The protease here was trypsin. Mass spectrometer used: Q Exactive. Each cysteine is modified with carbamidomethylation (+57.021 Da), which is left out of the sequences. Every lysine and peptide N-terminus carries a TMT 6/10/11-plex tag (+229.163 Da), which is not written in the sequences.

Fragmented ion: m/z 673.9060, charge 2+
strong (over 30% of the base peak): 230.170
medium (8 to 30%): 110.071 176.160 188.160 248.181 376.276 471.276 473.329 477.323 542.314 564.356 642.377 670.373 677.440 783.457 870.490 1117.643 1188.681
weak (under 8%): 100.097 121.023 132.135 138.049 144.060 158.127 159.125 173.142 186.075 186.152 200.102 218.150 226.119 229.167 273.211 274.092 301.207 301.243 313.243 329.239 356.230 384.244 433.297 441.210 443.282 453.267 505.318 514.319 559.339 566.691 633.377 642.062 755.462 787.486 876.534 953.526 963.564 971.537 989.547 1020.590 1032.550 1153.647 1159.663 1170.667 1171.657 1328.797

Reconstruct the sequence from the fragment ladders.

With a charge of 2+, the precursor at m/z 673.9060 amounts to 1345.797 Da as a neutral molecule.

With water plus a proton (19.018) as the starting point, the y ladder from the C-terminus reads:
y1 376.276: +357.258 = K(+229.16)
y2 477.323: +101.047 = T
y3 564.356: +87.033 = S
y4 677.440: +113.084 = L/I
y6 876.534: +199.094 = a gap that could be A + Q
y7 963.564: +87.030 = S
y8 1020.590: +57.026 = G
Final y -> MH+: 326.21 = P with the terminal +229.16

The b-ion series, read from the N-terminus, with a start of 1.007 (one proton):
b2 384.244: +383.237 = a gap that could be G + P, after taking off the terminal +229.16
b3 471.276: +87.032 = S
b4 542.314: +71.038 = A
b5 670.373: +128.059 = Q
b6 783.457: +113.084 = L/I
b7 870.490: +87.033 = S
b8 971.537: +101.047 = T
Gap from the last b ion to MH+ - H2O: 357.26 = K(+229.16)

Assigned peptide PGSAQISTK, theoretical mass 1345.797 Da. The ladders do not distinguish L from I.

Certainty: 0.99
Fragment ions: cleaved tag at 230.170, b5 at 670.373, y3 at 564.356, y1 at 376.276, b3 at 471.276, b4 at 542.314, b6 at 783.457, y4 at 677.440, y2 at 477.323, a5 at 642.377, b7 at 870.490, a3 at 443.282, a6 at 755.462, a4 at 514.319, y6 at 876.534, b2 at 384.244, y8 at 1020.590, y7 at 963.564, b8 at 971.537, b3-18 at 453.267, y5-18 at 787.486, b8-18 at 953.526